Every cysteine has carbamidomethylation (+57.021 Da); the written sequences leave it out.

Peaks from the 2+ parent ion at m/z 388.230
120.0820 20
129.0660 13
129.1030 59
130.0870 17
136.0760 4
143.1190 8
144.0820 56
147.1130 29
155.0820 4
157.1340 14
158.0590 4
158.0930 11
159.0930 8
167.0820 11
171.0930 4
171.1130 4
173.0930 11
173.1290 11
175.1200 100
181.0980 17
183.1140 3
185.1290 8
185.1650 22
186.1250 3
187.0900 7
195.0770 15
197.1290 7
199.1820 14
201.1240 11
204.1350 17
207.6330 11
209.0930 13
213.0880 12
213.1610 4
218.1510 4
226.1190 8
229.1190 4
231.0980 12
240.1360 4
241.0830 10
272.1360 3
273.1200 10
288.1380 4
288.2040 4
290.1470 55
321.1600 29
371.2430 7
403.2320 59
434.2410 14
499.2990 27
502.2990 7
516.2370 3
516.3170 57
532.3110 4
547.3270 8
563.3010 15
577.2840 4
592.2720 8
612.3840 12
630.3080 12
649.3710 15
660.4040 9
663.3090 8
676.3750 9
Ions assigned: none
Best hit: no peptide assigned

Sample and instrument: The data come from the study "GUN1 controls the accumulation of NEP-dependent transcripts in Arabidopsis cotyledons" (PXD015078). In terms of species, the sample is from Arabidopsis thaliana. Recorded for this sample: strain: Col-0; genotype: wild type; material: seedlings (cotyledons); treatment: lincomycin; time: 6 days after sowing; extract: soluble protein fraction. Proteins were subjected to digestion with trypsin. Run on Q Exactive.